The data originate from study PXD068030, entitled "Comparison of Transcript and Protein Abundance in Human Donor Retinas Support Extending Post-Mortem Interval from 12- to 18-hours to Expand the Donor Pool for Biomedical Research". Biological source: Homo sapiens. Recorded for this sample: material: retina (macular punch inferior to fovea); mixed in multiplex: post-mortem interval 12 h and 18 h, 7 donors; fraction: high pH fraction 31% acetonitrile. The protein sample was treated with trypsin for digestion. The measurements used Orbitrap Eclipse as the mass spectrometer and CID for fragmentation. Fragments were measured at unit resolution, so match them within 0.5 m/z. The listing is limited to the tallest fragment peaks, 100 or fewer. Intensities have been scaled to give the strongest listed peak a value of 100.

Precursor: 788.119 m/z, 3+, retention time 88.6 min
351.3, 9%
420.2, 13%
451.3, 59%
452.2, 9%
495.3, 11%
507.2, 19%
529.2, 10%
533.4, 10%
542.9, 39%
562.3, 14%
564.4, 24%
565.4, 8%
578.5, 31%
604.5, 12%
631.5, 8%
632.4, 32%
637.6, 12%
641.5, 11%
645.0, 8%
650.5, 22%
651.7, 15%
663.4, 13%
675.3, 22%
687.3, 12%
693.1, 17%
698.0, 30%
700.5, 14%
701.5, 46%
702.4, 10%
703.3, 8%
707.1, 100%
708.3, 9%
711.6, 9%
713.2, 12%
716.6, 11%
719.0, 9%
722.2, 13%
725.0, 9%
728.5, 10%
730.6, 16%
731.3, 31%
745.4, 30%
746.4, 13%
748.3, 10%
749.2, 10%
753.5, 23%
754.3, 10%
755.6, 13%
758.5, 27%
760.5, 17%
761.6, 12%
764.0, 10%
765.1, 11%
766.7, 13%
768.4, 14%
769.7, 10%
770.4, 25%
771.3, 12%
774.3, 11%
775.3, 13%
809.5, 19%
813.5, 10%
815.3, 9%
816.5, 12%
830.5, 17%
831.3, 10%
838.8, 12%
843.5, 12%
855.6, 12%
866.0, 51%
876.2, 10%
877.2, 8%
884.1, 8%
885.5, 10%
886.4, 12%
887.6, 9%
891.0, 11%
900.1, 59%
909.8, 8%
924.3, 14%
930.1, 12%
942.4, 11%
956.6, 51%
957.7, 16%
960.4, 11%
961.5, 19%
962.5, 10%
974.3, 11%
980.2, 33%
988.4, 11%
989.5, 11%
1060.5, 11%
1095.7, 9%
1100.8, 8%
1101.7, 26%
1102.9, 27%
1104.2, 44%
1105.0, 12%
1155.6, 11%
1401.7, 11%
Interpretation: [+304.2071]-VIDLPGGGAAFVMEHLK[+304.2071] (prob. 0.99)
Calculated mass: 2361.3376 Da
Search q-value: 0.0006
Protein match: Fructosamine-3-kinase (FN3K, Q9H479)
Protein positions: 76-92
Measured neutral mass: 2361.335 Da
Fragment assignments:
b15 2+	900.1
y1	451.3
y14 2+	866.0
b16 2+ or b7	956.6
y3	701.5
b9 2+	542.9
y16 2+	980.2
b3	632.4
b10 2+	578.5
b4	745.4
y2	564.4
y9 2+	675.3
y5	961.5
y13 2+	809.5
b8 2+	507.2
y4	830.5
b4 M+1	746.4
y6	1060.5
b10	1155.6
y4 M+1	831.3
y3 M+1	702.4
y5 M+1	962.5
y1 M+1	452.2
y2 M+1	565.4